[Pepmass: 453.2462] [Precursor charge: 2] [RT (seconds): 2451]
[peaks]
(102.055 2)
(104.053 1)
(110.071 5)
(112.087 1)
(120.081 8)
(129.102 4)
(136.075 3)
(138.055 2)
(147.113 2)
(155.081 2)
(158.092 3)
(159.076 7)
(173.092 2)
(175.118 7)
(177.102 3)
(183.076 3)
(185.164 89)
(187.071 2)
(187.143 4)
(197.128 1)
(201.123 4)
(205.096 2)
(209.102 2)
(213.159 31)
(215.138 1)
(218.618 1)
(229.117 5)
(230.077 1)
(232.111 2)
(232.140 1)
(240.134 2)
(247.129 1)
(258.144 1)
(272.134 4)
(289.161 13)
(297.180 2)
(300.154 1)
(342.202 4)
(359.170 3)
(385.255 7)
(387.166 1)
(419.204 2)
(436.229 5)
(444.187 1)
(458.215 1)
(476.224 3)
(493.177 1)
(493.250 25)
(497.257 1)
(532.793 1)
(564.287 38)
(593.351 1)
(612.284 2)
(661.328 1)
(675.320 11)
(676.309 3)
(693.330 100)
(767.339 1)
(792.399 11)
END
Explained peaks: 175.118 -> y1 +R, 232.140 -> y2 +G, 289.161 -> y3 +G, 436.229 -> y4 +F, 218.618 -> y4^2, 493.250 -> y5 +G, 247.129 -> y5^2, 564.287 -> y6 +A, 693.330 -> y7 +E, 792.399 -> y8 +V, 213.159 -> b2 +LV, 342.202 -> b3 +E, 158.092 -> y1-NH3, 272.134 -> y3-NH3, 419.204 -> y4-NH3, 476.224 -> y5-NH3, 675.320 -> y7-H2O, 676.309 -> y7-NH3, 185.164 -> a2, 177.102 -> GF-CO internal, 201.123 -> VE-CO internal, 205.096 -> GF internal, 229.117 -> VE internal, 300.154 -> VEA internal, 102.055 -> imm. E, 112.087 -> imm. R-NH3, 120.081 -> imm. F
Sequence: LVEAGFGGR (99%)
Mods: none
Theoretical neutral mass: 904.4767 Da
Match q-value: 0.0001

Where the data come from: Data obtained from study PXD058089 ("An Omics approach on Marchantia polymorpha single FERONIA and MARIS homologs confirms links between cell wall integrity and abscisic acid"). Sample: Marchantia polymorpha. Recorded for this sample: run type: fraction series; material: thallus with rhizoids; pooled conditions: Tak-1, Tak-2, Mpfer-1, Mpmri-1; extract: strong cation exchange fractionation; fraction: SCX fraction 7. Peptides were generated by digestion with trypsin. Fragmentation by HCD; spectra measured on Q Exactive Plus.